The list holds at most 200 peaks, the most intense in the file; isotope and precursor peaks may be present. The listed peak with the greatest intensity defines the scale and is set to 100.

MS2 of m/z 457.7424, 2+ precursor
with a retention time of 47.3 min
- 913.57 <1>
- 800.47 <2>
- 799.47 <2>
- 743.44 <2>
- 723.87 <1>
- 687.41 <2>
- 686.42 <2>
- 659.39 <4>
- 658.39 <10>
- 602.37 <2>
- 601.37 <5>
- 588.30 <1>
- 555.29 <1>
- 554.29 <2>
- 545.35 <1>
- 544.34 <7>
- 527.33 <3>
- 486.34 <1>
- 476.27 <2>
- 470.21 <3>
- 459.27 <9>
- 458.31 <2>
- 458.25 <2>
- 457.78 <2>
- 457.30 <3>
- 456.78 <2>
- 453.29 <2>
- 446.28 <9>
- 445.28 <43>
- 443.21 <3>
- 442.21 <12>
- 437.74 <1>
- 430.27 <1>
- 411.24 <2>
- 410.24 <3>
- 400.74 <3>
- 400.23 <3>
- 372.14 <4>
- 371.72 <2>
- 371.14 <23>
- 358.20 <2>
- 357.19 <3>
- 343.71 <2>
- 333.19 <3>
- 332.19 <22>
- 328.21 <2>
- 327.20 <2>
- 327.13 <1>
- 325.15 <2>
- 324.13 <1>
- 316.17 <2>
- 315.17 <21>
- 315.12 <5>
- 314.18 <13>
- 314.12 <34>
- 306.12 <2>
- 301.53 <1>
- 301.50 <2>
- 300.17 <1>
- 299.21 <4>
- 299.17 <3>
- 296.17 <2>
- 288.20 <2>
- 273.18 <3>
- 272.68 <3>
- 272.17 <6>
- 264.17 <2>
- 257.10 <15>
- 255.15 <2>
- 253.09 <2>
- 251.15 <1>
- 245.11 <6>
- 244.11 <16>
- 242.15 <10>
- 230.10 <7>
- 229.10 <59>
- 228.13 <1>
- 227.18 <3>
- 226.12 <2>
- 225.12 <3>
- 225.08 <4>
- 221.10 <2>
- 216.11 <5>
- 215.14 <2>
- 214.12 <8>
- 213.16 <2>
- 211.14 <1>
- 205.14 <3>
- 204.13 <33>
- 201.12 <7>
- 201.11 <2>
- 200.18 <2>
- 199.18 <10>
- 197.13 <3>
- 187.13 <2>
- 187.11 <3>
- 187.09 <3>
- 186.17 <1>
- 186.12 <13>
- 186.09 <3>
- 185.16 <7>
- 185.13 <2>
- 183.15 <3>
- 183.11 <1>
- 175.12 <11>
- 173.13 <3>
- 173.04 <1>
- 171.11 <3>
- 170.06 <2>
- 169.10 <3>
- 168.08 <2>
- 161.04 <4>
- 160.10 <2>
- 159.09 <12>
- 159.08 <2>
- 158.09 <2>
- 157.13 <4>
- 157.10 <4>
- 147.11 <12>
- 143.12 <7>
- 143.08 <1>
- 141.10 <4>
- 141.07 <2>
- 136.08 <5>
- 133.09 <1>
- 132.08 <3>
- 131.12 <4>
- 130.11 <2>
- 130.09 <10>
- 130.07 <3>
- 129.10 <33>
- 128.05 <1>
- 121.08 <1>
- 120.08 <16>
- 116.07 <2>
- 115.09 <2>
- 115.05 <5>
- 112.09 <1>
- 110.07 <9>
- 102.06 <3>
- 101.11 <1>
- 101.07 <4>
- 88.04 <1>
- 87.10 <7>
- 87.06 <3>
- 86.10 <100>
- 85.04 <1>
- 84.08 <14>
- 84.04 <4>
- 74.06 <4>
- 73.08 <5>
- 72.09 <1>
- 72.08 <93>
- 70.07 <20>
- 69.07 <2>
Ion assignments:
- y1, 147.11
- y2, 204.13
- y3, 332.19
- y4, 445.28
- y5, 544.34
- y6, 601.37
- y7, 658.39
- b2, 257.10
- b3, 314.12
- b4, 371.14
- b5, 470.21
- y1-H2O, 129.10
- y1-NH3, 130.09
- y2-H2O, 186.12
- y2-NH3, 187.11
- y3-H2O, 314.18
- y3-NH3, 315.17
- a2, 229.10
- a5, 442.21
- internal GG-CO, 87.06
- internal GG, 115.05
- internal LG-CO, 143.12
- internal GV, 157.10
- internal QG-CO, 158.09
- internal LG, 171.11
- internal VI-CO, 185.16
- internal QG, 186.09
- internal VI, 213.16
- internal GGV, 214.12
- internal LGG, 228.13
- internal IQ, 242.15
- internal IQG, 299.17
- internal LGGV, 327.20
- Imm-V, 72.08
- Imm-Q-NH3, 84.04
- Imm-K-NH3, 84.08
- Imm-L/I, 86.10
- Imm-Q, 101.07
- Imm-K, 101.11
- Imm-V M+1, 73.08
- Imm-L/I M+1, 87.10
- y1-H2O M+1, 130.11
- internal VI-CO M+1, 186.17
- y2 M+1, 205.14
- a2 M+1, 230.10
- b3 M+1, 315.12
- y3-NH3 M+1, 316.17
- y3 M+1, 333.19
- b4 M+1, 372.14
- a5 M+1, 443.21
- y4 M+1, 446.28
- y5 M+1, 545.35
- y6 M+1, 602.37
- y7 M+1, 659.39
Sequence: C(pyrocam)LGGVIQGK
Match confidence: medium
Could also be: none in contention
Observed mass: 913.470 Da

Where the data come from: The analysed material came from Streptomyces peucetius subsp. caesius. The protease used was trypsin. The instrument was Q Exactive HF, and the fragmentation method was HCD.